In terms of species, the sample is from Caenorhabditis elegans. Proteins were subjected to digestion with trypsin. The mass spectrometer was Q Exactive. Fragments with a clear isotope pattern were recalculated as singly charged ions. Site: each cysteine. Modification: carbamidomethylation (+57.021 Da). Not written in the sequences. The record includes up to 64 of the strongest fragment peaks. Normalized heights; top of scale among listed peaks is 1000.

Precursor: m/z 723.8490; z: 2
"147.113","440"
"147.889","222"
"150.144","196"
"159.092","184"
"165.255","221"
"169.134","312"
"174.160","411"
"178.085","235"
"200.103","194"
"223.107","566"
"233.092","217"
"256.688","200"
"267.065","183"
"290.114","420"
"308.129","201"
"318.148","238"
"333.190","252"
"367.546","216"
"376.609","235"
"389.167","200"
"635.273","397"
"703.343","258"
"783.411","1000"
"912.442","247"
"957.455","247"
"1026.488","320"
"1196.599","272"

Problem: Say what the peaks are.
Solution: 147.113 [y1]; 333.190 [y2]; 783.411 [y6]; 912.442 [y7]; 1026.488 [y8]; 1196.599 [y10]; 308.129 [b3]; 233.092 [b2-H2O]; 290.114 [b3-H2O]; 223.107 [a2]; 159.092 [imm W]

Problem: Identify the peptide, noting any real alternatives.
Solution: YSGINEYSSIWK
P(correct): 0.99

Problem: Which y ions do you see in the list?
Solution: y1, y2, y6, y7, y8 and y10.